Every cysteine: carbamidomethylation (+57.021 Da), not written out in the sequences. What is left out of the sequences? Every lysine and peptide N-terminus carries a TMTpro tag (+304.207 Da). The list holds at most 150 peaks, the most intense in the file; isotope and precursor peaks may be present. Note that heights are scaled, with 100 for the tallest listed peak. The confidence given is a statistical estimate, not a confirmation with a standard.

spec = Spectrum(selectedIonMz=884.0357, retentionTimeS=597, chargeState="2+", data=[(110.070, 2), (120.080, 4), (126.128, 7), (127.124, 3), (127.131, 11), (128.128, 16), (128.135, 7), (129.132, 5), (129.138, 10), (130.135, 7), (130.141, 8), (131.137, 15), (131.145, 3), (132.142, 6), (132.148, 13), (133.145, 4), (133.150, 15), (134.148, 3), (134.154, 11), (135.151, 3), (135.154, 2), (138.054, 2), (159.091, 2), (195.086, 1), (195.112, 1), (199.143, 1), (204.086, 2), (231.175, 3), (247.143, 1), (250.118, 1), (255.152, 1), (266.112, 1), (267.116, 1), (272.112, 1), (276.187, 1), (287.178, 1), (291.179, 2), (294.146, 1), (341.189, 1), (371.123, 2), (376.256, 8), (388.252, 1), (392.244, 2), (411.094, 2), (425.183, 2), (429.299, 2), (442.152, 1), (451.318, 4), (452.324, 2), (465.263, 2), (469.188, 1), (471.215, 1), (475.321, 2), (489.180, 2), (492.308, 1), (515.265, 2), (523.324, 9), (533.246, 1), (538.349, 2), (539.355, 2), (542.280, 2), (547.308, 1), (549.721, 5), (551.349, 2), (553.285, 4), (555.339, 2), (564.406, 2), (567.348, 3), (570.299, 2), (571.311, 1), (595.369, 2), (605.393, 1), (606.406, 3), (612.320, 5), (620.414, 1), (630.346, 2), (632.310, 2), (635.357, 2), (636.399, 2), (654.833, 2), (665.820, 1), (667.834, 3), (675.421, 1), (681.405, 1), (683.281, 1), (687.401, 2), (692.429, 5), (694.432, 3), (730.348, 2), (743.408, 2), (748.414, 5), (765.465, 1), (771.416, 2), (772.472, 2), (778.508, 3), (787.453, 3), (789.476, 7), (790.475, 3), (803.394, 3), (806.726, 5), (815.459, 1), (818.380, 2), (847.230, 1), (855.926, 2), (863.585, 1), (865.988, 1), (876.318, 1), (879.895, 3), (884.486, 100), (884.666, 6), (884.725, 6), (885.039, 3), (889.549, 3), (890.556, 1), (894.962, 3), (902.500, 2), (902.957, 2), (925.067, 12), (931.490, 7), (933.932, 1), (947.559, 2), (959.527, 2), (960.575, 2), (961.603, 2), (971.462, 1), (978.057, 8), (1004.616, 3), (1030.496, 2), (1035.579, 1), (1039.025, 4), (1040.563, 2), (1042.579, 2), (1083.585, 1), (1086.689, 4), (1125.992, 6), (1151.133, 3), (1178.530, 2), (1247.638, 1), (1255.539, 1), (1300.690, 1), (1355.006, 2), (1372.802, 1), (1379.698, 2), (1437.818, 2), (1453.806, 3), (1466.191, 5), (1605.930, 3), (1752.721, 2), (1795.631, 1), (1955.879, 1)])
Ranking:
#1 AFLGLTAPPGSK, firm
Precursor error: -1.1 ppm | Bond coverage: 8 of 11 | Neutral mass: 1766.057 Da | Residues whose order the peaks leave open: G4-A7
Fragment matches:
120.080  immonium F
126.128  reporter ion
127.124  reporter ion
127.131  reporter ion
128.128  reporter ion
128.135  reporter ion
129.132  reporter ion
129.138  reporter ion
130.135  reporter ion
130.141  reporter ion
131.137  reporter ion
131.145  reporter ion
132.142  reporter ion
132.148  reporter ion
133.145  reporter ion
133.150  reporter ion
134.148  reporter ion
134.154  reporter ion
135.151  reporter ion
135.154  reporter ion
376.256  b1
451.318  y1
452.324  y1 M+1
523.324  b2
538.349  y2
595.369  y3
636.399  b3
675.421  b4-H2O
687.401  y11-H2O++
692.429  y4
789.476  y5
790.475  y5 M+1
889.549  b6-H2O
890.556  b6-H2O M+1
960.575  b7-H2O

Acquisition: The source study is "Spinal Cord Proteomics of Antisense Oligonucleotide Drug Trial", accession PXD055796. Sample source (organism): Homo sapiens. Experimental condition: run type: fraction series; material: spinal cord tissue; extract: high-pH reversed-phase peptide fraction; fraction: 43. Proteins were proteolysed with trypsin. MS/MS on Orbitrap Astral, fragmentation by HCD.